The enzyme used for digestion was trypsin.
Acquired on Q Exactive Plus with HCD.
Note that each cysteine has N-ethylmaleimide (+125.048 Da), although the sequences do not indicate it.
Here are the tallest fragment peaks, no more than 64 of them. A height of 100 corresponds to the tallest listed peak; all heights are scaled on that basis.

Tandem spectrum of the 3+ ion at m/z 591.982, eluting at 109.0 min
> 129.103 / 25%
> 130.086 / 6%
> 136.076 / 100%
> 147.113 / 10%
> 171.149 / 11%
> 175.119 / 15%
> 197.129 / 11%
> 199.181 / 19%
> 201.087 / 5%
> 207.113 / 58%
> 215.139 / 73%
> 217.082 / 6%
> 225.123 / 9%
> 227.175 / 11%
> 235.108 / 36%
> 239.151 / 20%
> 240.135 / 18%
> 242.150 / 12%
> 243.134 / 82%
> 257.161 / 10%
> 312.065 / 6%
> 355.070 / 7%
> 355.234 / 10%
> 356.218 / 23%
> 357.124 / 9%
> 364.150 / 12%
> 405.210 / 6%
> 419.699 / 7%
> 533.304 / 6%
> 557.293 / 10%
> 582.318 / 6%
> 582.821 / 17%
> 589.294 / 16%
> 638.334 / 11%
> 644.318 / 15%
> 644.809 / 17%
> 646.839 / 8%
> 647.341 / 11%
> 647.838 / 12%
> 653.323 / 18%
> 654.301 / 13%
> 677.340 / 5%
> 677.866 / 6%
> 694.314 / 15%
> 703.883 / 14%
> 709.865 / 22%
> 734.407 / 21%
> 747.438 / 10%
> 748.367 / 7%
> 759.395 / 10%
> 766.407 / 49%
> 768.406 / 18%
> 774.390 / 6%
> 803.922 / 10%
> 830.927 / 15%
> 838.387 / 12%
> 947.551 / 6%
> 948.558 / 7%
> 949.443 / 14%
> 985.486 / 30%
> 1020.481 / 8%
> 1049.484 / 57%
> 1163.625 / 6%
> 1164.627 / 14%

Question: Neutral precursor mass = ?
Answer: Applying (m/z − 1.00728) × 3 yields 1772.924 Da.

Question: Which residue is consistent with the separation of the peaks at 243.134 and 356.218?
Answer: The two peaks differ by 113.084; this matches leucine or isoleucine (L/I), residue mass 113.084.

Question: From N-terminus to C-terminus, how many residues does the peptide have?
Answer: 16 residues.

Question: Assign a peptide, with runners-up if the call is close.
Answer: IELIQKPNPSGAGFM(ox)R
Posterior probability: 99%
Other contenders: none found

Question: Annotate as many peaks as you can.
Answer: 175.119 -> y1 | 215.139 -> a2 | 225.123 -> b2-H2O | 243.134 -> b2 | 355.234 -> int LIQ | 356.218 -> b3 | 419.699 -> y8++ | 557.293 -> y11-CH4SO++ | 589.294 -> y11++ | 644.318 -> y12-H2O++ | 644.809 -> y12-NH3++ | 653.323 -> y12++ | 654.301 -> y6 | 677.340 -> y7-CH4SO | 677.866 -> y13-CH4SO++ | 709.865 -> y13++ | 734.407 -> y14-CH4SO++ | 766.407 -> y14++ | 774.390 -> y8-CH4SO | 830.927 -> y15++ | 838.387 -> y8 | 985.486 -> y10-CH4SO | 1049.484 -> y10